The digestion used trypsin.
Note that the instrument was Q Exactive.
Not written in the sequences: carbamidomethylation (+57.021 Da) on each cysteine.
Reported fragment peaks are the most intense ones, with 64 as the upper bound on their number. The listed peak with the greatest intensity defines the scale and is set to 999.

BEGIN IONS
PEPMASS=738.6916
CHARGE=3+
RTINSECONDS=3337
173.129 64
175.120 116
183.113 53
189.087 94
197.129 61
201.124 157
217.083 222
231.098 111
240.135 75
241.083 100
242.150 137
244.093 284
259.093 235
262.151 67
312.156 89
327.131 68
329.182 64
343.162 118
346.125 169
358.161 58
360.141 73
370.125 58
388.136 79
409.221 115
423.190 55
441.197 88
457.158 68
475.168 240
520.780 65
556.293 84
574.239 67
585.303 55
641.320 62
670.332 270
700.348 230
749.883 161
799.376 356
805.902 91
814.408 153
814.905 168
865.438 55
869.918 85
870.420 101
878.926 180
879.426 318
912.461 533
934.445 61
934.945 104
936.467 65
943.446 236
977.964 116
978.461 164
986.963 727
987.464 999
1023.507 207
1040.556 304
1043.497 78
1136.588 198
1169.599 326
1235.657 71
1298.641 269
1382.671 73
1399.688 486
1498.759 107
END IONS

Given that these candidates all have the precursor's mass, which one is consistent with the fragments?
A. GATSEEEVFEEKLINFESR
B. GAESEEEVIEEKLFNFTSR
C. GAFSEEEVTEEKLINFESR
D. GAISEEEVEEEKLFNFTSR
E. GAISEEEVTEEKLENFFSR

E, GAISEEEVTEEKLENFFSR.

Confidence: 99%
Fragment matches:
| m/z | ion |
|---|---|
| 175.120 | y1 +R |
| 262.151 | y2 +S |
| 409.221 | y3 +F |
| 556.293 | y4 +F |
| 670.332 | y5 +N |
| 799.376 | y6 +E |
| 912.461 | y7 +L |
| 1040.556 | y8 +K |
| 520.780 | y8^2 |
| 1169.599 | y9 +E |
| 585.303 | y9^2 |
| 1298.641 | y10 +E |
| 1399.688 | y11 +T |
| 700.348 | y11^2 |
| 1498.759 | y12 +V |
| 749.883 | y12^2 |
| 814.408 | y13^2 +E |
| 878.926 | y14^2 +E |
| 943.446 | y15^2 +E |
| 986.963 | y16^2 +S |
| 1043.497 | y17^2 +I |
| 242.150 | b3 +GAI |
| 329.182 | b4 +S |
| 1382.671 | y11-NH3 |
| 869.918 | y14-H2O^2 |
| 870.420 | y14-NH3^2 |
| 934.445 | y15-H2O^2 |
| 977.964 | y16-H2O^2 |
| 173.129 | int. IS-CO |
| 183.113 | int. IS-H2O |
| 189.087 | int. SE-CO |
| 201.124 | int. IS |
| 217.083 | int. SE |
| 231.098 | int. TE |
| 241.083 | int. EE-H2O |
| 244.093 | int. EN |
| 259.093 | int. EE |
| 346.125 | int. SEE |
| 358.161 | int. EEV |
| 360.141 | int. TEE |
| 370.125 | int. EEE-H2O |
| 388.136 | int. EEE |
| 475.168 | int. SEEE |
| 814.905 | y13^2 iso1 |
| 879.426 | y14^2 iso1 |
| 934.945 | y15-H2O^2 iso1 |
| 978.461 | y16-H2O^2 iso1 |
| 987.464 | y16^2 iso1 |